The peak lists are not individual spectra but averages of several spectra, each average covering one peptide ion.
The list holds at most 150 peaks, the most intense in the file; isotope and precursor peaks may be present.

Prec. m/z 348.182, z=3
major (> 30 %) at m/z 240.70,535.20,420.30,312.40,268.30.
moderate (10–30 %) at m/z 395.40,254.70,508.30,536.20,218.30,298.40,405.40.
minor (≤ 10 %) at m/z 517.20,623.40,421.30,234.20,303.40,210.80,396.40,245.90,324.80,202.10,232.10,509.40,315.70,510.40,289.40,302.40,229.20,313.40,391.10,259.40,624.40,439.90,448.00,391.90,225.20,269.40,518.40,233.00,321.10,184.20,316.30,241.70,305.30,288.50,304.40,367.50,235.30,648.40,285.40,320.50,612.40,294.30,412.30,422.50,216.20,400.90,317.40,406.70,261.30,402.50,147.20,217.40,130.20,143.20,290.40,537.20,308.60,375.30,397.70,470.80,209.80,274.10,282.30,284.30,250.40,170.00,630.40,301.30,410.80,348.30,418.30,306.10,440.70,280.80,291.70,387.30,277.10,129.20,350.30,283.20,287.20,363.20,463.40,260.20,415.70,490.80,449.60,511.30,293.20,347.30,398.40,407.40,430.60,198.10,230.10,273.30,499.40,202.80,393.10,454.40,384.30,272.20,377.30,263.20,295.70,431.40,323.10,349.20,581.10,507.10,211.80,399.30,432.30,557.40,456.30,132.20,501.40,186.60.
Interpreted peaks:
* 234.20 = y2
* 420.30 = y3
* 210.80 = y3(2+)
* 535.20 = y4
* 268.30 = y4(2+)
* 324.80 = y5(2+)
* 225.20 = b2
* 395.40 = b4
* 508.30 = b5
* 254.70 = b5(2+)
* 623.40 = b6
* 312.40 = b6(2+)
* 405.40 = b7(2+)
* 303.40 = b6-18(2+)
* 396.40 = b4 M+1
* 421.30 = y3 M+1
* 509.40 = b5 M+1
* 536.20 = y4 M+1
* 624.40 = b6 M+1
Call: SHGLLDWSK (confident)
Mods: none | Chemical formula: C47H71N13O14 | Monoisotopic mass: 1041.5243 Da | Protein match: Glutathione hydrolase proenzyme 2 (ggt2, O14194) | Location: 188-196

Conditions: Species of origin: Schizosaccharomyces pombe. Fragmented by CID. Fragment m/z values are accurate only to about 0.5.